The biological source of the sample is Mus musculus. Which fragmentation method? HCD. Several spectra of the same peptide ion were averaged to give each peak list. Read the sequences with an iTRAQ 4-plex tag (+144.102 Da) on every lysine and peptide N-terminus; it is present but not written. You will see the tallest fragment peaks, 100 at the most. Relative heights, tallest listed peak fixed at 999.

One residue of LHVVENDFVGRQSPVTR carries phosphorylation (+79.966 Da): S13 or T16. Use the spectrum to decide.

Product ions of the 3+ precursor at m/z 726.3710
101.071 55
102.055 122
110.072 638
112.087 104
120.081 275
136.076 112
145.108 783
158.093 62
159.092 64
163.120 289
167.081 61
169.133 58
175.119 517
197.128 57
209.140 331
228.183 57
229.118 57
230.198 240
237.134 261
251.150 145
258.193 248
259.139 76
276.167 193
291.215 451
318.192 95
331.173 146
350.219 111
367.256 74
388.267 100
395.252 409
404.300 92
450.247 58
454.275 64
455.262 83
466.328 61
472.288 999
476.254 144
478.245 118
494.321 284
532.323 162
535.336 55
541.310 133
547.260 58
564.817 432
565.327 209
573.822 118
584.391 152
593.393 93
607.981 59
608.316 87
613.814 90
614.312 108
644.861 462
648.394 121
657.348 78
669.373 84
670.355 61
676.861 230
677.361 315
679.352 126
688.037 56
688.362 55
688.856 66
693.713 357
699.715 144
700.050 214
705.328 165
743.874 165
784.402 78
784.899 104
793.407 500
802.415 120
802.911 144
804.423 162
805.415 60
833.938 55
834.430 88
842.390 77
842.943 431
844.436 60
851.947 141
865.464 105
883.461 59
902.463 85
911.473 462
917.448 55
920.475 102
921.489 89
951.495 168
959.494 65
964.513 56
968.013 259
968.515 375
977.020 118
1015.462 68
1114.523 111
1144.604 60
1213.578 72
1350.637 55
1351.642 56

S13 accounts for y2 at 276.167 and y4 at 472.288, which T16 cannot do. The residue carrying it is S13: LHVVENDFVGRQS[+79.9663]PVTR.

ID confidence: 99%
Peak labels: 101.071 is imm. Q, 102.055 is imm. E, 110.072 is imm. H, 112.087 is imm. R-17, 120.081 is imm. F, 145.108 is cleaved tag, 158.093 is y1-17, 169.133 is int. PV-28, 175.119 is y1, 197.128 is int. PV, 209.140 is int. HV-28, 229.118 is int. VE, 230.198 is a1, 237.134 is int. HV, 258.193 is b1, 259.139 is y2-17, 276.167 is y2, 367.256 is a2, 395.252 is b2, 454.275 is y4-18, 455.262 is y4-17, 466.328 is a3, 472.288 is y4, 476.254 is b7^2+, 494.321 is b3, 541.310 is y5-98, 564.817 is y10-98^2+, 565.327 is y10-98^2+ isotope, 593.393 is b4, 669.373 is y6-98, 679.352 is y12-98^2+, 693.713 is p-98^3+, 743.874 is y13-98^2+, 793.407 is y14-98^2+, 804.423 is b13-98^2+, 842.390 is y14^2+, 842.943 is y15-98^2+, 911.473 is y16-98^2+, 951.495 is b7